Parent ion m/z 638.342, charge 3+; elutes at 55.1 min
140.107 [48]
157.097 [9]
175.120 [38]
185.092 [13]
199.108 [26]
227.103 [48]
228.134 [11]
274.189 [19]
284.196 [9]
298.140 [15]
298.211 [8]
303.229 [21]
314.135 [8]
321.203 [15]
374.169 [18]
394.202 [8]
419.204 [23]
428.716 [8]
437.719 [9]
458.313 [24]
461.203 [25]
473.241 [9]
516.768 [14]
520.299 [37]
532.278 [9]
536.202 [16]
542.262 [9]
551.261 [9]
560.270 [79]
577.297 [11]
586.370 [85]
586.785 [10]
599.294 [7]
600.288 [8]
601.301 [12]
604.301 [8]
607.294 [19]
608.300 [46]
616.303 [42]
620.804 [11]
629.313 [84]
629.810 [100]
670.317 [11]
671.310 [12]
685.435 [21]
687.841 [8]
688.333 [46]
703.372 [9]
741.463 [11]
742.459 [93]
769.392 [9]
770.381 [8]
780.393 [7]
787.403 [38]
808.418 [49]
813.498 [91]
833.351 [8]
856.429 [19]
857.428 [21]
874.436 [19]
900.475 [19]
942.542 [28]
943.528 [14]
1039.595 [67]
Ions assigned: 175.12 y1 | 274.19 y2 | 458.31 y3 | 586.37 y4 | 685.44 y5 | 742.46 y6 | 813.50 y7 | 942.54 y8 | 1039.60 y9 | 520.30 y9(2+) | 185.09 b2 | 461.20 b4 | 560.27 b5 | 688.33 b6 | 787.40 b7 | 874.44 b8 | 542.26 b5-H2O | 670.32 b6-H2O | 671.31 b6-NH3 | 769.39 b7-H2O | 770.38 b7-NH3 | 856.43 b8-H2O | 157.10 a2 | 532.28 a5 | 199.11 int. PE-CO | 227.10 int. PE | 228.13 int. VQ | 284.20 int. K(+56.03)V | 298.14 int. PEA | 314.14 int. SPE | 473.24 int. PFEV | 601.30 int. PFEVQ
Candidates, best first:
#1 SPFEVQVSPEAGVQK(+56.03)VR (confidence 90%)
Chemical formula: C85H137N23O27; Theoretical neutral mass: 1912.0054 Da; Explained intensity: 58%; Source protein: Filamin-C (FLNC, Q14315); Neutral mass: 1912.004 Da

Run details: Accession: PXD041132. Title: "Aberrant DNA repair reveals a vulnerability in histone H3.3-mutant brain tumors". The material is from Homo sapiens. Recorded for this sample: strain: U2OS; material: cells (histone gel bands from total extract). Protease used: trypsin. Fragment spectra were generated by HCD and measured on Q Exactive HF.